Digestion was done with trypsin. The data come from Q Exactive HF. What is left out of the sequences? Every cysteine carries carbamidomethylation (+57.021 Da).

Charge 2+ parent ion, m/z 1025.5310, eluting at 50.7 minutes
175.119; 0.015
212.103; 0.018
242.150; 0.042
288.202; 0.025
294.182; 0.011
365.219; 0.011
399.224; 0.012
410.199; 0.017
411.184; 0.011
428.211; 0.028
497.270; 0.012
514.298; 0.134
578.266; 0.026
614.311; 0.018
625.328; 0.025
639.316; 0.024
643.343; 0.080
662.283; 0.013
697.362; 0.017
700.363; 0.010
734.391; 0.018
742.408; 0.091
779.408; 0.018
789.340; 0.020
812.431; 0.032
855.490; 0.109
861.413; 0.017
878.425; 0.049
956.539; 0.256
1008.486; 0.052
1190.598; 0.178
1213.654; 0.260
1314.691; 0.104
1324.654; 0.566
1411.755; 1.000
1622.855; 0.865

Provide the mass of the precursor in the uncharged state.
The expression (m/z − 1.00728) × 2 evaluates to 2049.047 Da.

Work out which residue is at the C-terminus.
R (arginine).

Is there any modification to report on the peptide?
No, none to report.

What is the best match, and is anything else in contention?
* LQADPNPTWATLVEPLER (0.99)

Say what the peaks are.
175.119 y1 | 212.103 internal PN | 242.150 b2 | 410.199 b4-18 | 411.184 b4-17 | 428.211 b4 | 497.270 y4-17 | 514.298 y4 | 625.328 y5-18 | 639.316 b6 | 643.343 y5 | 742.408 y6 | 855.490 y7 | 956.539 y8 | 1213.654 y10 | 1314.691 y11 | 1411.755 y12 | 1622.855 y14

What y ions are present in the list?
y1, y4, y5, y6, y7, y8, y10, y11, y12 and y14.

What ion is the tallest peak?
The signal at m/z 1411.755 corresponds to y12, namely the last 12 residues (PTWATLVEPLER), charge 1+.

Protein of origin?
oligopeptidase A (PPAR00522_LOCUS4570, A0A7S0UST3, Polytomella parva), residues 126 to 143.